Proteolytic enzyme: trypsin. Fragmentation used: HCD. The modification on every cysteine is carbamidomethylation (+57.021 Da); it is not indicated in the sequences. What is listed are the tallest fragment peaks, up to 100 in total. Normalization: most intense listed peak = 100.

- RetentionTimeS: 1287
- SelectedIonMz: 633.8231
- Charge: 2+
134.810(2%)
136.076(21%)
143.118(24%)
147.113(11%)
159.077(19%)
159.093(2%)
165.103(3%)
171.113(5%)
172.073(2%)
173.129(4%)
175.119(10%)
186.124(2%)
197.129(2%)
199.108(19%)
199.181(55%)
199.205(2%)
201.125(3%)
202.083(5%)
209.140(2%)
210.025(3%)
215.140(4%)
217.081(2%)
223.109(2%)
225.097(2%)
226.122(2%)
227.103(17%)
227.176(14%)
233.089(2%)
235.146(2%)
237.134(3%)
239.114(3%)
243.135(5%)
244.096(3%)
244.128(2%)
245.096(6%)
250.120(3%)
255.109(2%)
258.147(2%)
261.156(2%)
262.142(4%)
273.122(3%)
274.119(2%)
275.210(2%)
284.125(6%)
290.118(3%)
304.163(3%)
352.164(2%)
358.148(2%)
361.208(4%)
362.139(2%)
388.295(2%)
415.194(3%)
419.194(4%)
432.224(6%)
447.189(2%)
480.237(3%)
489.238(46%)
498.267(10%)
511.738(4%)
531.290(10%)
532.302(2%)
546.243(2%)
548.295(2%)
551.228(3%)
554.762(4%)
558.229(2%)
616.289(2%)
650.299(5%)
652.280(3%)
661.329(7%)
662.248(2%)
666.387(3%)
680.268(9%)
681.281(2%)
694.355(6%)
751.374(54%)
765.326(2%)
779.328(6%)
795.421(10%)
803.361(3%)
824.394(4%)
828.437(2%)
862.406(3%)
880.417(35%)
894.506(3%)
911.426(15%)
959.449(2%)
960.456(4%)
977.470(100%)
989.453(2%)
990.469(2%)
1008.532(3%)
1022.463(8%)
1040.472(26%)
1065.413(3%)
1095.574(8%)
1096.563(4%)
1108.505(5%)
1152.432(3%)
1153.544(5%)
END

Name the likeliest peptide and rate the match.
LIESYYHVDK
Estimated confidence: almost certain

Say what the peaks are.
y(1) at 147.113, y(2) at 262.142, y(3) at 361.208, y(4) at 498.267, y(5) at 661.329, y(6) at 824.394, y(7) at 911.426, y(8) at 1040.472, y(9) at 1153.544, b(2) at 227.176, y(2)-H2O at 244.128, y(8)-H2O at 1022.463, y(8)-H2O^2+ at 511.738, b(6)-H2O at 751.374, a(2) at 199.181, HVD internal at 352.164, SYYH internal at 551.228, immonium Y at 136.076
Apparently also in the isolation window: SAMPEGYVQER (2+), giving b(2) at 159.077, y(1) at 175.119, b(3) at 290.118, y(2) at 304.163, y(3) at 432.224, y(4) at 531.290, y(5) at 694.355, y(7) at 880.417, y(8) at 977.470, y(9) at 1108.505